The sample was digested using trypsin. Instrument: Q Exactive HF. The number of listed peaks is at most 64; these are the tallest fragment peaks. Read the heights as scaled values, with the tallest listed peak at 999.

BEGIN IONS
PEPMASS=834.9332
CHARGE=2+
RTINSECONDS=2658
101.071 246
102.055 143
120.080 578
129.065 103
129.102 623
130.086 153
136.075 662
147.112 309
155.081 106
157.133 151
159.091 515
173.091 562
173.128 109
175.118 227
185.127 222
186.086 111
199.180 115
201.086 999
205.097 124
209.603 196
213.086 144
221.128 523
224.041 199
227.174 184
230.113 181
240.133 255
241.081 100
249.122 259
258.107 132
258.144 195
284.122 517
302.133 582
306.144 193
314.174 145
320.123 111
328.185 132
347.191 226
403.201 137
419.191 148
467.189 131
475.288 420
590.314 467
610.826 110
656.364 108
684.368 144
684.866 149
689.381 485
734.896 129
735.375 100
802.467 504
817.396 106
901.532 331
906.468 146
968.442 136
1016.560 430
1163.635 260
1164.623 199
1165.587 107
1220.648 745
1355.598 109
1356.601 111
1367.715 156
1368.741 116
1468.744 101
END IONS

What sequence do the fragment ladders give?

The precursor, m/z 834.9332 with charge state 2+, has neutral mass 1667.852 Da.

In the y series, reading runs from the C-terminus and begins at water plus a proton (19.018):
y1 147.112: +128.094 = K
y3 347.191: +200.079 = possibly A + E, or C + P
y4 475.288: +128.097 = K
y5 590.314: +115.026 = D
y6 689.381: +99.067 = V
y7 802.467: +113.086 = L/I
y8 901.532: +99.065 = V
y9 1016.560: +115.028 = D
y10 1163.635: +147.075 = F
y11 1220.648: +57.013 = G
y12 1367.715: +147.067 = F
From the last y ion to the intact peptide (MH+): 301.14 = a gap of unknown composition

In the b series, reading runs from the N-terminus and begins at a proton (1.007):
b2 201.086: +200.079 = possibly A + E, or C + P
b3 302.133: +101.047 = T

Partial sequence: (200.079 Da)TFGFDVLVDK(200.079 Da)K. Mass does not tell L from I, so L stands for either.

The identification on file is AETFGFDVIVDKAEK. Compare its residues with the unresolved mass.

200.079: AE, 200.080 by calculation
200.079: AE, 200.080 by calculation
The peptide's calculated mass is 1667.841 Da.

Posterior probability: 0.90
Identified fragments:
imm. E 102.055
imm. F 120.080
y1-H2O 129.102
y1-NH3 130.086
y1 147.112
a2 173.091
b2 201.086
internal FG 205.097
internal TF-CO 221.128
internal TF 249.122
y2-H2O 258.144
b3-H2O 284.122
b3 302.133
internal TFG 306.144
internal GFD 320.123
internal DVI 328.185
y3 347.191
internal GFDV 419.191
internal FGFD 467.189
y4 475.288
y5 590.314
y11(2+) 610.826
y12(2+) 684.368
y12(2+) 13C 684.866
y6 689.381
y7 802.467
y8 901.532
y9 1016.560
y10 1163.635
y11 1220.648
y12 1367.715